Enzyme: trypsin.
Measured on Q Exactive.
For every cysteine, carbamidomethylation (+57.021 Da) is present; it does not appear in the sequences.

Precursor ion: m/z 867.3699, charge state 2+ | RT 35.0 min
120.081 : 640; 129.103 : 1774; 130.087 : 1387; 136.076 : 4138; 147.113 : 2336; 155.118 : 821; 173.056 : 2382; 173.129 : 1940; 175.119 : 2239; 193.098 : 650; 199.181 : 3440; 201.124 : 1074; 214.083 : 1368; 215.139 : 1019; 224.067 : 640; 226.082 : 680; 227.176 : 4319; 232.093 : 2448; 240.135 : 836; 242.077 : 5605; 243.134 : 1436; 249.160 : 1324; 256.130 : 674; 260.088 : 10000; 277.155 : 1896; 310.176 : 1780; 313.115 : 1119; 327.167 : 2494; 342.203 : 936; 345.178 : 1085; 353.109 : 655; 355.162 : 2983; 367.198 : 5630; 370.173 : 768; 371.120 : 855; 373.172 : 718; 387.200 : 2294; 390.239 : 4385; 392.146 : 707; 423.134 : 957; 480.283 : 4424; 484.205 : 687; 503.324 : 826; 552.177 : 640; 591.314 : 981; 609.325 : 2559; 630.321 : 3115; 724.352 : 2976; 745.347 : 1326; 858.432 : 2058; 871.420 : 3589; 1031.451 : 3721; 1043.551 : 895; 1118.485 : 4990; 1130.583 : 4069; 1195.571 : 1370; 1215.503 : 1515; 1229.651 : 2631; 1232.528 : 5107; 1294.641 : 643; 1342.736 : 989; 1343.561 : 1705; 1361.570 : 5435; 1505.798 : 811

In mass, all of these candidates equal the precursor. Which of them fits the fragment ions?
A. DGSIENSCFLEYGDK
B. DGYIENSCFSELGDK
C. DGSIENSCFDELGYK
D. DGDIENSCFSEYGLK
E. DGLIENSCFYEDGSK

The answer is C.

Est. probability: 99%
Peak labels:
| m/z | ion |
|---|---|
| 147.113 | y1 |
| 310.176 | y2 |
| 367.198 | y3 |
| 480.283 | y4 |
| 609.325 | y5 |
| 724.352 | y6 |
| 871.420 | y7 |
| 1031.451 | y8 |
| 1118.485 | y9 |
| 1232.528 | y10 |
| 1361.570 | y11 |
| 173.056 | b2 |
| 260.088 | b3 |
| 373.172 | b4 |
| 129.103 | y1-H2O |
| 130.087 | y1-NH3 |
| 591.314 | y5-H2O |
| 1215.503 | y10-NH3 |
| 1343.561 | y11-H2O |
| 242.077 | b3-H2O |
| 355.162 | b4-H2O |
| 484.205 | b5-H2O |
| 232.093 | a3 |
| 345.178 | a4 |
| 173.129 | internal SI-CO |
| 201.124 | internal SI |
| 215.139 | internal IE-CO |
| 243.134 | internal IE |
| 392.146 | internal FDE |
| 423.134 | internal CFD |
| 552.177 | internal CFDE |
| 120.081 | F immonium |
| 136.076 | Y immonium |